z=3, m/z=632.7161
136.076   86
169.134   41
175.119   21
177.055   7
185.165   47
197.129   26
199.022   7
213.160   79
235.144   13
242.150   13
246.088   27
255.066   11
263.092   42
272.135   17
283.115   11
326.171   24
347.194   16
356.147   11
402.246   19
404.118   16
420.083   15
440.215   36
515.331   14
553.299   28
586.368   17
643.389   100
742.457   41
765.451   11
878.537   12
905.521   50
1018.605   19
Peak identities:
- 136.076: Y immonium
- 169.134: int. PV-CO
- 175.119: y1
- 185.165: a2
- 197.129: int. PV
- 213.160: b2
- 242.150: int. GAL
- 272.135: y2-NH3
- 326.171: int. PVE
- 402.246: y3
- 440.215: int. PVEN
- 515.331: y4
- 553.299: int. PVENI
- 586.368: y5
- 643.389: y6
- 742.457: y7
- 765.451: b7
- 878.537: b8
- 905.521: y8
- 1018.605: y9
Plausible peptides:
1. VLLPVENILYVGALLNR: 99%
Mods: none | Formula: C89H150N22O23 | Monoisotopic mass: 1895.1244 Da | Error: +1.1 ppm | Matched intensity: 80% | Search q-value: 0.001 | Protein: Pancreatic secretory granule membrane major glycoprotein GP2 (Gp2, P19218) | Protein positions: 365-381 | Species: Rattus norvegicus | Observed mass: 1895.126 Da | Residues the ladder does not order: V1-L2, L3-N7, L15-N16

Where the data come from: Sample from Rattus norvegicus. Sample details: method: nanoLC-MS/MS, data-dependent acquisition, label-free. The sample was digested using trypsin.